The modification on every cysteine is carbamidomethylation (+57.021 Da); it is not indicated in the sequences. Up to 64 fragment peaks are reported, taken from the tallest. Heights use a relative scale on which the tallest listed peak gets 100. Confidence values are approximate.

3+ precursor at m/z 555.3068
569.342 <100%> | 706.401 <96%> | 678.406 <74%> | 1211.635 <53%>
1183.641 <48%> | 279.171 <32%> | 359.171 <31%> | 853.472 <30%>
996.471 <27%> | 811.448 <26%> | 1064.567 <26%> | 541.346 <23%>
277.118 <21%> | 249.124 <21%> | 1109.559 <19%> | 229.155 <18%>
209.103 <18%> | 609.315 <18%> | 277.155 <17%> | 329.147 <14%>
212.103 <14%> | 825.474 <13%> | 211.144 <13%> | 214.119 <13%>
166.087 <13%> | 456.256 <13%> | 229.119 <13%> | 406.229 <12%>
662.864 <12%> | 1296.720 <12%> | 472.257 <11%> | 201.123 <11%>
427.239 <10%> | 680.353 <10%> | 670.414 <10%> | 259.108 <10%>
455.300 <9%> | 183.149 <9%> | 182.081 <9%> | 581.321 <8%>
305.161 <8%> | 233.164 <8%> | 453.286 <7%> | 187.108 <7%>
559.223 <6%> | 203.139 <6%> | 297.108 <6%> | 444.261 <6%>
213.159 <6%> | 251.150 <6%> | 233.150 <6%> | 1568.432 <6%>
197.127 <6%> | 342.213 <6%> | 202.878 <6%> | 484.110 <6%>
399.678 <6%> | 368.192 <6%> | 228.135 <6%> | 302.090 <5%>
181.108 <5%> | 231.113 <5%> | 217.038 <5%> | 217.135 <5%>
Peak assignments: y2 +AL (203.139); y4 +IH (453.286); y7 +PNF (811.448); y7^2 (406.229); b4 (456.256); b5 +I (569.342); b6 +H (706.401); b7 +F (853.472); b7^2 (427.239); b9 +PN (1064.567); b10 +F (1211.635); b11^2 +I (662.864); b3-NH3 (368.192); a5 (541.346); a6 (678.406); a7 (825.474); a10 (1183.641); int. FPN (359.171); int. PNFI (472.257); int. PNFIH (609.315); int. PNFIHA (680.353)
Candidate peptides:
1) IRDAIHFPNFIHAL [near certain]
Chemical formula: C79H118N22O18 | Calculated mass: 1662.8994 Da | Error: -0.5 ppm

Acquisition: The biological material was derived from Caenorhabditis elegans. Recorded for this sample: strain: syp-4::ha(ie29); gfp::cosa-1(meIs8); genotype: HA-tagged SYP-4, GFP-tagged COSA-1; material: meiotic nuclei from germline; time: young adult (48 hours after L1); medium: peptone-enriched nematode growth medium with E. coli OP50; treatment: bait: anti-HA antibody (SYP-4::HA); extract: anti-HA immunoprecipitation, in-gel digestion. The proteins were cleaved with chymotrypsin.